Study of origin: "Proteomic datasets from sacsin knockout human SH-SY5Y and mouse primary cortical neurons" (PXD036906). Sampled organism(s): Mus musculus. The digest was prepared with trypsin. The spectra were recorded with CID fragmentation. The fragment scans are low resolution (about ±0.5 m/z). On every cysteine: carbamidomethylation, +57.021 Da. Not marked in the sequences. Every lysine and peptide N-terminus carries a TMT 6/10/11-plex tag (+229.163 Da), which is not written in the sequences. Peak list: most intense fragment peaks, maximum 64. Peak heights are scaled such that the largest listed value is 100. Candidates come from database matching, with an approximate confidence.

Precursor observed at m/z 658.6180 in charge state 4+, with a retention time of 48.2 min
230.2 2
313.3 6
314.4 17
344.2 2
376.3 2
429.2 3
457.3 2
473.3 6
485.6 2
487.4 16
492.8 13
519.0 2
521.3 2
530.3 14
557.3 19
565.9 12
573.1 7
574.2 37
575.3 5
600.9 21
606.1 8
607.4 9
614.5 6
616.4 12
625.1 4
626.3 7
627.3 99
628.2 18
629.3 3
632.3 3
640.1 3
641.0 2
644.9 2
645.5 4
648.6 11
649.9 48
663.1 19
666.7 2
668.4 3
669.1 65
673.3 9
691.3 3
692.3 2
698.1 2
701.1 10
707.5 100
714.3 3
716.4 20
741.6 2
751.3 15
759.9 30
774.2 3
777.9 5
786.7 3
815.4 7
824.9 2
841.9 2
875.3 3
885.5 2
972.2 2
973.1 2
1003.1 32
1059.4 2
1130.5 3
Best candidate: QASGPSSSGAATTVSEKPGPK (99%)
Theoretical neutral mass: 2630.4484 Da | Precursor mass error: -2.1 ppm | Observed mass: 2630.443 Da
Identified fragments: 314.4 [y4++], 376.3 [y1+], 429.2 [b2+], 473.3 [y2+], 492.8 [y5++], 530.3 [y3+ or b10++], 565.9 [b11++], 600.9 [y7++], 607.4 [b12-H2O++], 616.4 [b12++], 627.3 [y4+], 628.2 [y4+ M+1], 701.1 [y9++], 707.5 [b14-H2O++], 716.4 [b14++], 759.9 [b15++], 815.4 [b16-H2O++], 1003.1 [b17++], 1130.5 [b11+]